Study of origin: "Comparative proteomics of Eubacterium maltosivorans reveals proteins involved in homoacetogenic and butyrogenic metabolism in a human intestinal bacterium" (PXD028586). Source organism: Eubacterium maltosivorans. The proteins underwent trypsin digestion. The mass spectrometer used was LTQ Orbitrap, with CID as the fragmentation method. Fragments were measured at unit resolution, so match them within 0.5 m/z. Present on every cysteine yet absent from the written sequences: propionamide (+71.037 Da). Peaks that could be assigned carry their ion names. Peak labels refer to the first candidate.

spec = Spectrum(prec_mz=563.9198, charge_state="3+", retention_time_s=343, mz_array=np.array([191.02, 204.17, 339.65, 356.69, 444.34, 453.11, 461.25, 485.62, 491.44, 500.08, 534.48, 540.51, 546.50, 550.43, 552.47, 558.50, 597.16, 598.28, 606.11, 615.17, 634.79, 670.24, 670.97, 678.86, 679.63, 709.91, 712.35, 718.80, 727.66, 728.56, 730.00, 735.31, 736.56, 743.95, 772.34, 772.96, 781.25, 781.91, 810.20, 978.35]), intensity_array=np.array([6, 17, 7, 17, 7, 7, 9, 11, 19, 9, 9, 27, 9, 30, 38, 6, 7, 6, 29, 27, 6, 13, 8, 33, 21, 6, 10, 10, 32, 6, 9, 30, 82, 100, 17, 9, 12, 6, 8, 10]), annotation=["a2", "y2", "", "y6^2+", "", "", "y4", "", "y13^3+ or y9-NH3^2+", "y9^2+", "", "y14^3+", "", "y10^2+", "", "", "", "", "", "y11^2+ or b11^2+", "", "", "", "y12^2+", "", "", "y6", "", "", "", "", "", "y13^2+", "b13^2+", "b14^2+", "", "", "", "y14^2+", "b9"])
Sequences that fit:
1. AFDKETGNDNHQEGK: 0.99
Calculated mass: 1688.7390 Da | Error: -0.9 ppm | Matched intensity: 58% | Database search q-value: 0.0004 | Taxon: Eubacterium maltosivorans